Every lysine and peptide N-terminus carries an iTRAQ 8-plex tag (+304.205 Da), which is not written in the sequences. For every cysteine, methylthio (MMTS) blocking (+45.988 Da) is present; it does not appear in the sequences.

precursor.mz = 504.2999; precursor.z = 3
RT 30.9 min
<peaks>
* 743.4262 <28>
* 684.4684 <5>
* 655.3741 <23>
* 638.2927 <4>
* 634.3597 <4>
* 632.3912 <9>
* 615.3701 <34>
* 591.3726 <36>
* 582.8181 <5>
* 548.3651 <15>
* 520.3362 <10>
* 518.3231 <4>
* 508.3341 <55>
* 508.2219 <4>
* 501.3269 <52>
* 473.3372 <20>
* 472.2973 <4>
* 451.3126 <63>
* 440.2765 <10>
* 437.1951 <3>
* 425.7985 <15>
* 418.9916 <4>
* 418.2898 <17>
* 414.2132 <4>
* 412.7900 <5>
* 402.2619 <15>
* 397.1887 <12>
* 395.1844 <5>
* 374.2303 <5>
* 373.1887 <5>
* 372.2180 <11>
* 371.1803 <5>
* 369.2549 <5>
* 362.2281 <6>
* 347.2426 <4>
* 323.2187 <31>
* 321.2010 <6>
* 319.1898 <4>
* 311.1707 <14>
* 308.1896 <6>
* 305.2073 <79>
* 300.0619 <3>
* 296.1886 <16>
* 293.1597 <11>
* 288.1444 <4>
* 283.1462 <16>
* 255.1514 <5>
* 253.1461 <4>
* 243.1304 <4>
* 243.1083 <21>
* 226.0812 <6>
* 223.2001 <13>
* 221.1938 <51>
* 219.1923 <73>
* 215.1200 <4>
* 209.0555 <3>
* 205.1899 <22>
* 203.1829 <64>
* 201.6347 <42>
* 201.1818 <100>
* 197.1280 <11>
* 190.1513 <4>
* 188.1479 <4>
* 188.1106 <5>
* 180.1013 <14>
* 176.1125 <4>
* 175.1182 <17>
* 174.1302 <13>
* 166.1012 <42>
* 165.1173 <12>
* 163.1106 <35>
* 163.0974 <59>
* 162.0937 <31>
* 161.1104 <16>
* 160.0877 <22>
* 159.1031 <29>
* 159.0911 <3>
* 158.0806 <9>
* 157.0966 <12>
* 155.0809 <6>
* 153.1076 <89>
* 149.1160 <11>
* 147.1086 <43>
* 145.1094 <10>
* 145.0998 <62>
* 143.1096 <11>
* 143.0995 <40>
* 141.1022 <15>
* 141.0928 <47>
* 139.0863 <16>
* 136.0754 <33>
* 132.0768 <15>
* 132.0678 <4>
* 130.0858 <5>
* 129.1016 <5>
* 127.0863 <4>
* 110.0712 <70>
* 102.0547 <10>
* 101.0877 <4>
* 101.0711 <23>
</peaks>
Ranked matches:
1. PVNQLM[+15.9949]GK	0.90
Modified residues: oxidation on M6 | Share of listed intensity explained: 22% | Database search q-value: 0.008 | Residues the ladder does not order: none
What each peak is: 101.0711 is immonium Q, 305.2073 is intact tag, 402.2619 is b_1, 451.3126 is y_1, 473.3372 is a_2, 501.3269 is b_2, 508.3341 is y_2, 591.3726 is y_3-CH4SO, 615.3701 is b_3, 655.3741 is y_3, 743.4262 is b_4

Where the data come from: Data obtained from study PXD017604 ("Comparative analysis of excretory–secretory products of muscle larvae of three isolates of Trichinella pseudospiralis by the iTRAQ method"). Sampled organism(s): Trichinella pseudospiralis. Sample conditions: material: excretory-secretory products of muscle larvae; time: muscle larva stage; isolates mixed: USA, Australia, Russia (2 channels each). The peptides result from digestion with trypsin. MS used: Q Exactive.